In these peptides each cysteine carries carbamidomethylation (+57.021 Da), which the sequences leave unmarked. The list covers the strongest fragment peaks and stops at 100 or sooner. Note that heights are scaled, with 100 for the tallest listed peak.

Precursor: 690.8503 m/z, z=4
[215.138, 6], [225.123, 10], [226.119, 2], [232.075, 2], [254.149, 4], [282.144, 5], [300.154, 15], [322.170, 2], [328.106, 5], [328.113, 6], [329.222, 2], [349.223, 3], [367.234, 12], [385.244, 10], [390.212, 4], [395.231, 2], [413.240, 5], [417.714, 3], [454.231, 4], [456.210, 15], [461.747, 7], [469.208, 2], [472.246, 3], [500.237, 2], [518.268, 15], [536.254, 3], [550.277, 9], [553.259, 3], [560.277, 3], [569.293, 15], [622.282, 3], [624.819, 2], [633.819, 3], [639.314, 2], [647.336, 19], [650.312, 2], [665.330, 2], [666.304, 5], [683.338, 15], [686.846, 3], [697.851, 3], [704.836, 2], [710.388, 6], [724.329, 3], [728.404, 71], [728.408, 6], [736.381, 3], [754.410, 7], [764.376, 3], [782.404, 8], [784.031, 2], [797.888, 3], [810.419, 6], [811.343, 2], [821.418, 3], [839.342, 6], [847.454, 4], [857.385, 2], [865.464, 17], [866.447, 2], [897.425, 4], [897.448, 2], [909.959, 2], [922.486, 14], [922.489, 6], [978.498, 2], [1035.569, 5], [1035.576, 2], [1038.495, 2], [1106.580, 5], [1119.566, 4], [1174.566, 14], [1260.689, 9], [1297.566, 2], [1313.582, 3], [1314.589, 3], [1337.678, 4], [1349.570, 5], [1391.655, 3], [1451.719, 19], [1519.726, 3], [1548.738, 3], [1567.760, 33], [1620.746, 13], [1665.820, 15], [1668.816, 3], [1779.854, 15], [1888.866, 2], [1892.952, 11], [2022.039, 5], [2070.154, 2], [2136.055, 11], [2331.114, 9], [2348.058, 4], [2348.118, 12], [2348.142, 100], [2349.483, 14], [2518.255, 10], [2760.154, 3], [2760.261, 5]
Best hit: ELGIPDDKLNVN(+0.98)GGACALGHPIGASGAR
Conf.: leaning
Not ruled out: ELGIPDDKLN(+0.98)VNGGACALGHPIGASGAR [doubtful]
The site of the modification is ambiguous.
What each peak is (best match):
* 390.21 = y4
* 518.27 = y6
* 728.40 = y8
* 865.46 = y9
* 922.49 = y10
* 461.75 = y10(2+)
* 1035.57 = y11
* 633.82 = y13(2+)
* 1337.68 = y14
* 697.85 = y15(2+)
* 1451.72 = y16
* 1665.82 = y18
* 1779.85 = y19
* 1892.95 = y20
* 2136.06 = y22
* 2348.14 = y24
* 1174.57 = y24(2+)
* 2518.26 = y26
* 300.15 = b3
* 413.24 = b4
* 710.39 = y8-H2O
* 847.45 = y9-H2O
* 624.82 = y13-H2O(2+)
* 1548.74 = y17-H2O
* 2331.11 = y24-NH3
* 225.12 = b2-H2O
* 282.14 = b3-H2O
* 395.23 = b4-H2O
* 215.14 = a2
* 385.24 = a4
* 232.08 = AC internal
* 328.11 = PDD internal
* 456.21 = PDDK internal
* 569.29 = PDDKL internal
* 683.34 = PDDKLN internal

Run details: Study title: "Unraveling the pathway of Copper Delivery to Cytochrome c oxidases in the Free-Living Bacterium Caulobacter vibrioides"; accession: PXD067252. The sample derives from Caulobacter vibrioides NA1000. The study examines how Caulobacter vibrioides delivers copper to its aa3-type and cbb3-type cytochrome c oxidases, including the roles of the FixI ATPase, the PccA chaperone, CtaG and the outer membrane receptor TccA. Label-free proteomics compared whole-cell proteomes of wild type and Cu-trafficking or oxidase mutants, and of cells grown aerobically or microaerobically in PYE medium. Recorded for this sample: strain: NA1000; material: whole cells. Peptides were generated by digestion with trypsin. Instrument for these spectra: timsTOF Pro.